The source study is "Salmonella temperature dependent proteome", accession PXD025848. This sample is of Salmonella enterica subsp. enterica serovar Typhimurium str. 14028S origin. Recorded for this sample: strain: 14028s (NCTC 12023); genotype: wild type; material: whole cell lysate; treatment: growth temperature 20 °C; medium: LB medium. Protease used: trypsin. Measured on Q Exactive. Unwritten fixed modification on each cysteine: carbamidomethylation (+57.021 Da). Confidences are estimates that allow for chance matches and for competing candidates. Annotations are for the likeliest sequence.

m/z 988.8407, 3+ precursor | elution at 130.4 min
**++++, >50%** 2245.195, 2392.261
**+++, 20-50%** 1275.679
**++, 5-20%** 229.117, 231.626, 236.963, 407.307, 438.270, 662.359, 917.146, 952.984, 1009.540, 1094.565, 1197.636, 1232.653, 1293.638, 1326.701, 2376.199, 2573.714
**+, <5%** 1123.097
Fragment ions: 952.984 is y17^2+ | 1009.540 is y18^2+ | 2245.195 is y21 | 1123.097 is y21^2+ | 2392.261 is y22 | 1275.679 is y24^2+ | 229.117 is internal LD
Call: TDPTSAFGGIIAFNRELDAETAQAIISR 60%